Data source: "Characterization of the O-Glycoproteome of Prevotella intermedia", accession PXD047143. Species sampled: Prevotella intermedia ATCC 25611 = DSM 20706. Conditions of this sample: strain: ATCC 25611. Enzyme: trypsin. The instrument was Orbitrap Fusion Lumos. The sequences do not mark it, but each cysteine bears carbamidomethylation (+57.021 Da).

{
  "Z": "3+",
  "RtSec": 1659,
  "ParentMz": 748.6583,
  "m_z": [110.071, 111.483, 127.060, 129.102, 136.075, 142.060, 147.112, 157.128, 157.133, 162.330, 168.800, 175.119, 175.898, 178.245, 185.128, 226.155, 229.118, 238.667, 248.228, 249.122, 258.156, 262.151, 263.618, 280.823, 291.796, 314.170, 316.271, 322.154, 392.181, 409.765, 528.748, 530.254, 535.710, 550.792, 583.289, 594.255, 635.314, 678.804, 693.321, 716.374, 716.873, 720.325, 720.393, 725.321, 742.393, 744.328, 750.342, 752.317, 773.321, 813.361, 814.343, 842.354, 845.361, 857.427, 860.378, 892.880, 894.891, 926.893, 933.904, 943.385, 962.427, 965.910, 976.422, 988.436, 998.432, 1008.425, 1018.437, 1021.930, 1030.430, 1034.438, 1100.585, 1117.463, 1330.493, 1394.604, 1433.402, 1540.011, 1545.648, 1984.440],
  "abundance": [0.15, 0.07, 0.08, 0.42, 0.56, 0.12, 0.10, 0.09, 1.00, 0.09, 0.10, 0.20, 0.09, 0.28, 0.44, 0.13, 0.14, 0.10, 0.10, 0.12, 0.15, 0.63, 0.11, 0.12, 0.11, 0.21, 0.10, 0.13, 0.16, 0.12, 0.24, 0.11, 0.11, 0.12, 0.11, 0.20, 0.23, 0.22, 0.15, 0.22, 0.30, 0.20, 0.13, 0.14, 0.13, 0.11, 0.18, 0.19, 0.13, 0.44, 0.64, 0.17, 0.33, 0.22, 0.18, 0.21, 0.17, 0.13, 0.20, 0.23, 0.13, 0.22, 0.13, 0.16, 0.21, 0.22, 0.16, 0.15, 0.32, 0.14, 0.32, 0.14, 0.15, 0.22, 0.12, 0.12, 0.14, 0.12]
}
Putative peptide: LDYYWM(+15.99)QGDNRHNSADSR
Posterior probability: 90%
Modified residues: oxidation on M6
Elemental formula: C94H134N30O33S
Monoisotopic mass: 2242.9450 Da
Measured neutral mass: 2242.953 Da
Stretches of unproven order: L1-D2, Q7-D9, N10-D16
Interpreted peaks:
m/z 110.071: immonium H
m/z 136.075: immonium Y
m/z 175.119: y1
m/z 229.118: b2
m/z 262.151: y2
m/z 392.181: b3
m/z 528.748: y9^2
m/z 678.804: y12^2
m/z 720.325: y13-CH4SO^2
m/z 752.317: y13^2
m/z 813.361: y14-CH4SO^2
m/z 845.361: y14^2
m/z 894.891: y15-CH4SO^2
m/z 926.893: y15^2
m/z 976.422: y16-CH4SO^2
m/z 1008.425: y16^2
m/z 1394.604: b11-CH4SO